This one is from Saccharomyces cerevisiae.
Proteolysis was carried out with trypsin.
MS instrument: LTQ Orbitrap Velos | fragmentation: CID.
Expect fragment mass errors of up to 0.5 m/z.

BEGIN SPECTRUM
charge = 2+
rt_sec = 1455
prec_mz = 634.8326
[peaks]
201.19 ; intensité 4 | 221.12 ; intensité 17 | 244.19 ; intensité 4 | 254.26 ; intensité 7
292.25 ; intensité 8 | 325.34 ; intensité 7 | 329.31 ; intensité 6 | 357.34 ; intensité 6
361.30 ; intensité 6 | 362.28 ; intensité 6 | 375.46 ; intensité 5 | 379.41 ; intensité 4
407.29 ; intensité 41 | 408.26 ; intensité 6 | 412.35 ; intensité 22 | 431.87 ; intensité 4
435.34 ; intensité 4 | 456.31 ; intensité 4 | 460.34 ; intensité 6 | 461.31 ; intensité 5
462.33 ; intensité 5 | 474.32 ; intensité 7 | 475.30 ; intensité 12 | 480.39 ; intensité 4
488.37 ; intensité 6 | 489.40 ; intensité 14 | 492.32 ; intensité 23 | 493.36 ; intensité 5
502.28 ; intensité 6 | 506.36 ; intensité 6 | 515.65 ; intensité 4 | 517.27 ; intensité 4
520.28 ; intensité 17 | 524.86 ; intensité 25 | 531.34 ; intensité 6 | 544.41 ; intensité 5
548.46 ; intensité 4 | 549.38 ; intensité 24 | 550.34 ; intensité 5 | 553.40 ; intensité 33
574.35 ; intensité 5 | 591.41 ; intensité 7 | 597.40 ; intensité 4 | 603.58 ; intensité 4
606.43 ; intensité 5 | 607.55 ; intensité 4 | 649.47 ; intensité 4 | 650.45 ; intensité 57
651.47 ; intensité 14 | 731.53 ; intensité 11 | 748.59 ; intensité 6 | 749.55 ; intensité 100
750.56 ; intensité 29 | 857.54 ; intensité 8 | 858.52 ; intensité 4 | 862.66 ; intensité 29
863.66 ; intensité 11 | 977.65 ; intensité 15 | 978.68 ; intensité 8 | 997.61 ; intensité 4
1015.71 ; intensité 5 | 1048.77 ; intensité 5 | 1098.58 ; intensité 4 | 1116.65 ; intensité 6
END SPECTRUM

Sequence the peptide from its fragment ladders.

Precursor m/z = 634.8326, charge = 2+, neutral mass = 1267.651 Da.

y series from the C-terminal end, starting value H2O + H+ (19.018):
y? 254.26: +235.24 = an open gap
y? 325.34: +71.08 = A
y? 412.35: +87.01 = S
y? 549.38: +137.03 = H
y? 650.45: +101.07 = T
y? 749.55: +99.10 = V
y? 862.66: +113.11 = L/I
y? 977.65: +114.99 = D
y? 1048.77: +71.12 = A
From the last y ion up to MH+: 219.89 = a gap consistent with G + Y

b ladder (N-terminus first), start = proton (1.007):
b2 221.12: +220.11 = a gap consistent with G + Y
b3 292.25: +71.13 = A
b4 407.29: +115.04 = D
b5 520.28: +112.99 = L/I
b? 857.54: +337.26 = an open gap
b? 1015.71: +158.17 = a gap consistent with A + S, or G + T
b? 1116.65: +100.94 = T
Remainder from the last b ion to MH+ minus water: 134.00 = an open gap

Putting the steps together: <gap 220.11>ADLVTHSAT<gap 134.00>. This is not a full sequence. Any L could be I.

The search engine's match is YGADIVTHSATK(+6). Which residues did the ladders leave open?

The gap of 220.11 is YG, calculated 220.085.
The gap of 134.00 is K(+6), calculated 134.115.
The peptide's calculated mass is 1267.650 Da.

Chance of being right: 99%
What each peak is:
221.12 → b_2
254.26 → y_2
292.25 → b_3
325.34 → y_3
375.46 → y_7^2
407.29 → b_4
408.26 → b_4+i
412.35 → y_4
431.87 → y_8^2
489.40 → y_9^2
492.32 → a_5
502.28 → b_5-H2O
520.28 → b_5
524.86 → y_10^2
531.34 → y_5-H2O
549.38 → y_5
550.34 → y_5+i
553.40 → y_11^2
591.41 → a_6
650.45 → y_6
651.47 → y_6+i
731.53 → y_7-H2O
749.55 → y_7
750.56 → y_7+i
857.54 → b_8
858.52 → b_8+i
862.66 → y_8
863.66 → y_8+i
977.65 → y_9
978.68 → y_9+i
997.61 → b_10-H2O
1015.71 → b_10
1048.77 → y_10
1098.58 → b_11-H2O
1116.65 → b_11